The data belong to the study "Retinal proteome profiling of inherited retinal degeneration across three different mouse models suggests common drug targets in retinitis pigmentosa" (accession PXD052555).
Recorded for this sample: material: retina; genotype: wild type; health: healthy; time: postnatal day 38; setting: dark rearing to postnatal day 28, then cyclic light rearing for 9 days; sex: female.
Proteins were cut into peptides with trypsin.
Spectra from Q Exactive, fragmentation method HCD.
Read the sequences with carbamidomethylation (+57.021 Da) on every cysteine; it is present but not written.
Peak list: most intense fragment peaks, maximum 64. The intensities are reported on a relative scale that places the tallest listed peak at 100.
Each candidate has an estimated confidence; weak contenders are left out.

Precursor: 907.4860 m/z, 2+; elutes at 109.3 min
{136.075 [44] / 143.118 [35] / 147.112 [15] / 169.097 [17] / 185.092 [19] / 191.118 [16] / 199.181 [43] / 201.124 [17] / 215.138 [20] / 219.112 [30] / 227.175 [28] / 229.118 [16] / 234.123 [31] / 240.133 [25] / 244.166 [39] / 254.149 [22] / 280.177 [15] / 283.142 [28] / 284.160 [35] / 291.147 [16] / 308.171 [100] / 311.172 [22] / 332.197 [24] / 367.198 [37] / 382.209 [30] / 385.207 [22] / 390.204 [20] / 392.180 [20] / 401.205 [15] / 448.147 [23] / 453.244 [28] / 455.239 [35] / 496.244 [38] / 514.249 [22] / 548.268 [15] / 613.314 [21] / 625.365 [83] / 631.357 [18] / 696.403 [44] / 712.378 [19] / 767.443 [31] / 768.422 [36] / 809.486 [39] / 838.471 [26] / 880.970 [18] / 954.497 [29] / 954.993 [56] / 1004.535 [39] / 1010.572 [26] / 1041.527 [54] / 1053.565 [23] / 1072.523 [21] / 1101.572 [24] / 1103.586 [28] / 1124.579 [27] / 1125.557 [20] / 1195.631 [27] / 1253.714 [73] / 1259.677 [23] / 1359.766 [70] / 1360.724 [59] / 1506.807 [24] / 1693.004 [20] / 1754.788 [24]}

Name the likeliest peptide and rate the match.
1. ITGECPFSLLAPGQVPK, 90%

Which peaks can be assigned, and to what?
- y1, 147.112
- b2, 215.138
- y2, 244.166
- b3-H2O, 254.149
- b4, 401.205
- y6, 625.365
- y7, 696.403
- y8, 809.486
- y12, 1253.714

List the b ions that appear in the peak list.
b2 and b4.

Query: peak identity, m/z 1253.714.
The peak at m/z 1253.714 is the ion y12, which here means the last 12 residues (PFSLLAPGQVPK), charge 1+.

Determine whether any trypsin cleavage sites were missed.
Zero missed sites.

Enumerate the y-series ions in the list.
y1, y2, y6, y7, y8 and y12.